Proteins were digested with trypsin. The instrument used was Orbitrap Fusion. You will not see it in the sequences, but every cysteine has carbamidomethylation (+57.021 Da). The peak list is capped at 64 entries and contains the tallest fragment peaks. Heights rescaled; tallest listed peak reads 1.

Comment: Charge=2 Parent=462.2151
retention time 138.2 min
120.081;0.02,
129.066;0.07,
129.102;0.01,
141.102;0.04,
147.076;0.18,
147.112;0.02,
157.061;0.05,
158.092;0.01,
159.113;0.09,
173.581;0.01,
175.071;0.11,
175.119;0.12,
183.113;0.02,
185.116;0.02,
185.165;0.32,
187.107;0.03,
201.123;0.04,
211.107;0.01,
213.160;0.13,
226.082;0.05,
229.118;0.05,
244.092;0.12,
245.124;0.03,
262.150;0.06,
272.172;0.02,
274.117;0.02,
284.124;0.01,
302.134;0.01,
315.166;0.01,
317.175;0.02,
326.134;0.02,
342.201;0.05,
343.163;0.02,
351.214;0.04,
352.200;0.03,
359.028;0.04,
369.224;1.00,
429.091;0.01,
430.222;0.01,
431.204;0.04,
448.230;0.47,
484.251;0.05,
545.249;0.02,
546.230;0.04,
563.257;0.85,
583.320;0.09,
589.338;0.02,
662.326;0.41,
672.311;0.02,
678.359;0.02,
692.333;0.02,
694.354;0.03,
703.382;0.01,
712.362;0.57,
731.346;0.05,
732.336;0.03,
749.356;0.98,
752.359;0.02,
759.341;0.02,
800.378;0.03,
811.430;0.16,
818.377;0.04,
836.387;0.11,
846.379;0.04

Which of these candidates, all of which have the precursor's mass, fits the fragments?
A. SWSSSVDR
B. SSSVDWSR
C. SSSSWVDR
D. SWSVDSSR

Choose B, SSSVDWSR. b and y ions matched in the spectrum: 3 for A, 8 for B, 5 for C and 4 for D.

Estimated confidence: 0.99
Labelled peaks: 147.076 (a2) | 157.061 (b2-18) | 158.092 (y1-17) | 159.113 (internal SV-28) | 175.071 (b2) | 175.119 (y1) | 187.107 (internal SV) | 244.092 (b3-18) | 245.124 (y2-17) | 262.150 (y2) | 274.117 (internal WS) | 284.124 (internal SVD-18) | 302.134 (internal SVD) | 343.163 (b4-18) | 430.222 (y3-18) | 431.204 (y3-17) | 448.230 (y3) | 545.249 (y4-18) | 546.230 (y4-17) | 563.257 (y4) | 662.326 (y5) | 731.346 (y6-18) | 732.336 (y6-17) | 749.356 (y6) | 818.377 (y7-18) | 836.387 (y7)